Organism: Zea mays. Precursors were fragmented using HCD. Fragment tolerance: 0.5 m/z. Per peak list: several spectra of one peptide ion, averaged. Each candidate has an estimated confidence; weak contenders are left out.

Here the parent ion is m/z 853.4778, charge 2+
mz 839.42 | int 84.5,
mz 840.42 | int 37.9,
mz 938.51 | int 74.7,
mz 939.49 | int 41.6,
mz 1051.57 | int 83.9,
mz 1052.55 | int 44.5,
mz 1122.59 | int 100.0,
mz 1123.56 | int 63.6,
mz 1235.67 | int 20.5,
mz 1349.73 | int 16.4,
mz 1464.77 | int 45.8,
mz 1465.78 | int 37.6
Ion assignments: 839.42 = y7, 840.42 = y7 M+1, 938.51 = y8, 939.49 = y8 M+1, 1051.57 = y9, 1052.55 = y9 M+1, 1122.59 = y10, 1123.56 = y10 M+1, 1235.67 = y11, 1349.73 = y12, 1464.77 = y13, 1465.78 = y13 M+1
Peptide candidates:
1. IQDNLALVYLSSITR	almost certain, 99%
Mods: none; Theoretical neutral mass: 1704.9410 Da; Share of listed intensity explained: 100%; Backbone bonds with an ion: 7 of 14; Order not shown by the fragments: I1-Q2, Y9-R15